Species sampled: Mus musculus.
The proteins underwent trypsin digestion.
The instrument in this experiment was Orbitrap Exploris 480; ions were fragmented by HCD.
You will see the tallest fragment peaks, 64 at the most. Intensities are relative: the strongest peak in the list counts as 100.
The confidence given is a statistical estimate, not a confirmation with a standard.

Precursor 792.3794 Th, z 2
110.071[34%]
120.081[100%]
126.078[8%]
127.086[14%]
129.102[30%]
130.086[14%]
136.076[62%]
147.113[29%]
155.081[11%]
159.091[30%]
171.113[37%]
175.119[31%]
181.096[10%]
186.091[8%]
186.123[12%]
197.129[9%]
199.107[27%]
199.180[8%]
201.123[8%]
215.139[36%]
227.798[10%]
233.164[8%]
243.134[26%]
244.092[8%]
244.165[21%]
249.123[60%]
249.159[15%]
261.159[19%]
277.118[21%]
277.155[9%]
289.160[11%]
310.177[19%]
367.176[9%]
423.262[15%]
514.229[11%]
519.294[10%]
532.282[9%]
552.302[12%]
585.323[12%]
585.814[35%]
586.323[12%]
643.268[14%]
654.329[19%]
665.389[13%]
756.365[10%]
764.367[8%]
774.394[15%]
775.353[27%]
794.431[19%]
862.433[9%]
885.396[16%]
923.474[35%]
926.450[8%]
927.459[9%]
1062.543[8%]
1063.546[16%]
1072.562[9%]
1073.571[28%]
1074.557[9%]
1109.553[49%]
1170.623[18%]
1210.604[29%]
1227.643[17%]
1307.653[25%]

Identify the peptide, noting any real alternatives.
* FEPTWEELELYK	strong

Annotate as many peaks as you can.
120.081 is imm(F), 129.102 is y1-H2O, 130.086 is y1-NH3, 136.076 is imm(Y), 147.113 is y1, 159.091 is imm(W), 171.113 is internal PT-CO, 181.096 is internal PT-H2O, 199.107 is internal PT, 215.139 is internal EL-CO, 243.134 is internal EL, 249.123 is a2, 249.159 is internal LY-CO, 277.118 is b2, 277.155 is internal LY, 310.177 is y2, 423.262 is y3, 514.229 is internal EPTW, 552.302 is y4, 654.329 is y10(2+), 665.389 is y5, 794.431 is y6, 923.474 is y7, 1109.553 is y8, 1210.604 is y9, 1307.653 is y10